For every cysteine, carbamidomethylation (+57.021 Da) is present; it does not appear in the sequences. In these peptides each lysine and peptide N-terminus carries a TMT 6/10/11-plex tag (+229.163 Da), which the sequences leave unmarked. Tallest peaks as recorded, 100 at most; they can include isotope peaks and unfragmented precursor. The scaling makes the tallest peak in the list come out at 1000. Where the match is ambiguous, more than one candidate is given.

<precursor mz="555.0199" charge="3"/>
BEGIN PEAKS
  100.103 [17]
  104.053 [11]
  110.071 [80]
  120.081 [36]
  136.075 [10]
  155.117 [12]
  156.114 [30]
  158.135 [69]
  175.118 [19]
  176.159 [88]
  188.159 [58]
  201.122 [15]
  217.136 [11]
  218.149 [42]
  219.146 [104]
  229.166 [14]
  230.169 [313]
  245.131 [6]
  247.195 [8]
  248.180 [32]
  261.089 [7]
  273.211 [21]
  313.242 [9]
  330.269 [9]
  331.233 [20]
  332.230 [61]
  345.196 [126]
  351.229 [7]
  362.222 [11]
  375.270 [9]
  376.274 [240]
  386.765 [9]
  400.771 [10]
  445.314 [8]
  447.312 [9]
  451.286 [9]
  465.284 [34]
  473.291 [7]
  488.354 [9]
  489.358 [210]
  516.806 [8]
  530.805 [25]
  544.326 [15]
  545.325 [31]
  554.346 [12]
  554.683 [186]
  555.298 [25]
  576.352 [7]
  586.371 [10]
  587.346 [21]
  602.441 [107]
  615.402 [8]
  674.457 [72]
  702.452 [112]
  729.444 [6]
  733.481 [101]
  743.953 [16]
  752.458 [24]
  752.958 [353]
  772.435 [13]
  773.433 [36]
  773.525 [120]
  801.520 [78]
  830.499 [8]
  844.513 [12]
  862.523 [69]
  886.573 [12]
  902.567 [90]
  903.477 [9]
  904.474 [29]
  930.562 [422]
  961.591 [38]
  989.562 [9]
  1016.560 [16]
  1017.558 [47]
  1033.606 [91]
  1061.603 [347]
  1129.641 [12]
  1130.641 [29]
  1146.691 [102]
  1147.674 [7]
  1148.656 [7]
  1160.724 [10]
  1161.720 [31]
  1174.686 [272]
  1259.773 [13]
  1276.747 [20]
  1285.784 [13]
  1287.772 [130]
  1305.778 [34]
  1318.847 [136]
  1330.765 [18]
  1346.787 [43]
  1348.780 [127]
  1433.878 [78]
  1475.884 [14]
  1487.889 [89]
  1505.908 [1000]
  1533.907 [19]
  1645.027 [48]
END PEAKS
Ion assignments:
376.274,y1
489.358,y2
602.441,y3
733.481,y4
862.523,y5
961.591,y6
1318.847,y7
345.196,b1
702.452,b2
801.520,b3
930.562,b4
1061.603,b5
1174.686,b6
1287.772,b7
844.513,y5-H2O
674.457,a2
773.525,a3
902.567,a4
1033.606,a5
1146.691,a6
1259.773,a7
217.136,MI-CO internal
245.131,MI internal
261.089,EM internal
586.371,KVE internal
104.053,Imm-M
230.169,whole tag
Top candidate: DKVEMIIK, probability 99%
PTMs: only the fixed ones | Formula: C67[13C]12H138N13[15N]3O19S | Monoisotopic mass: 1662.0358 Da | Precursor error: +1.2 ppm | Explained intensity: 49% | Cleavages seen: 7 of 7 | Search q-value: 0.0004 | From protein: T-complex protein 1 subunit beta (NEMVEDRAFT_v1g124119, A7SMT4) | Protein positions: 251-258 | Protein's organism: Nematostella vectensis

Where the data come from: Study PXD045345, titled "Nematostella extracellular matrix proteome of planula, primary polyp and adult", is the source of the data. The sample is from Nematostella vectensis. Sample conditions: material: decellularized mesoglea (extracellular matrix). The protein sample was treated with trypsin for digestion. Mass spectrometer used: Q Exactive.